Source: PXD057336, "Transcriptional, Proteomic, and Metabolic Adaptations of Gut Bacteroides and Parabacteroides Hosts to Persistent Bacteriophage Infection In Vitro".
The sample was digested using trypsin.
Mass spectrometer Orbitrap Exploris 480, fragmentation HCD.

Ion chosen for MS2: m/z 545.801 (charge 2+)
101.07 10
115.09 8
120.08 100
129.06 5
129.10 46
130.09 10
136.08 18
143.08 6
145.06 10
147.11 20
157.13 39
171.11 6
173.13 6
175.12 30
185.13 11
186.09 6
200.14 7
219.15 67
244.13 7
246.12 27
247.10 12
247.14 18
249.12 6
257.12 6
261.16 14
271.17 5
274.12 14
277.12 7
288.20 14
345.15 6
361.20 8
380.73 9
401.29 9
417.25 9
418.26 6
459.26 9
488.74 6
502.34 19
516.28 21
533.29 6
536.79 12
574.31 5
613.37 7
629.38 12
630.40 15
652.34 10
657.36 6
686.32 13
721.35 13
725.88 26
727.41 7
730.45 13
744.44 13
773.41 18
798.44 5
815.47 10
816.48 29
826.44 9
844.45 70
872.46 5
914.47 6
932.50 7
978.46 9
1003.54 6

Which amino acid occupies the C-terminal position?
Lysine, K.

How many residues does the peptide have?
The peptide is 11 residues long.

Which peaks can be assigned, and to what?
147.11 = y1+; 261.16 = y2+; 459.26 = y4+; 516.28 = y5+; 773.41 = y8+; 844.45 = y9+; 247.14 = b2+; 129.10 = y1-H2O+; 130.09 = y1-NH3+; 244.13 = y2-NH3+; 826.44 = y9-H2O+; 219.15 = a2+; 536.79 = precursor-H2O++; 120.08 = F immonium

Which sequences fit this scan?
FVAGSIGPTNK
Confidence: 99%
Alternative assignments: none close

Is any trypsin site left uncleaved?
No.